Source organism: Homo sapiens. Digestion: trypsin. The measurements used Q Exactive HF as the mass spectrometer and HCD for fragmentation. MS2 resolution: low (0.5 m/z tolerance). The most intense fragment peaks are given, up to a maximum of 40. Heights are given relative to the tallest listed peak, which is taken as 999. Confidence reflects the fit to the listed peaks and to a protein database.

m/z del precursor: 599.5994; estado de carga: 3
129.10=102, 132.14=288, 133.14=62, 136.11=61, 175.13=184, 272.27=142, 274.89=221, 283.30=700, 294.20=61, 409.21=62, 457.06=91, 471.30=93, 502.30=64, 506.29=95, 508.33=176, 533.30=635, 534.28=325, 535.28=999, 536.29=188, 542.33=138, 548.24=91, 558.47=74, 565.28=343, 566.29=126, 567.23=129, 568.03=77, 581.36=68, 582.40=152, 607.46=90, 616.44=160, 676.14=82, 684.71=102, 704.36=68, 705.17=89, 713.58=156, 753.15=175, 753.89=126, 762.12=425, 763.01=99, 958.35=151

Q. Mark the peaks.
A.
175.13: y1
272.27: y2
274.89: b2 or b5-18^2
283.30: y4^2
457.06: y10^3
508.33: y12^3
548.24: b5-18 or y4-17
565.28: y4
616.44: y9^2
684.71: y10^2
704.36: y11-18^2
713.58: y11^2
762.12: y12^2
958.35: y7

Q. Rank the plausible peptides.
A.
1. NC[+57.0215]PGHC[+57.0215]LMFDHRPR	99%

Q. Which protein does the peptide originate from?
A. Threonine--tRNA ligase 1, cytoplasmic (TARS1, P26639), residues 412 to 425.

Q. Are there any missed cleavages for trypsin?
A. None present.

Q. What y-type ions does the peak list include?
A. y1, y2, y4, y7, y9, y10, y11 and y12.

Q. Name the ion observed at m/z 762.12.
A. m/z 762.12 represents y12^2, namely the last 12 residues (PGHCLMFDHRPR), charge 2+.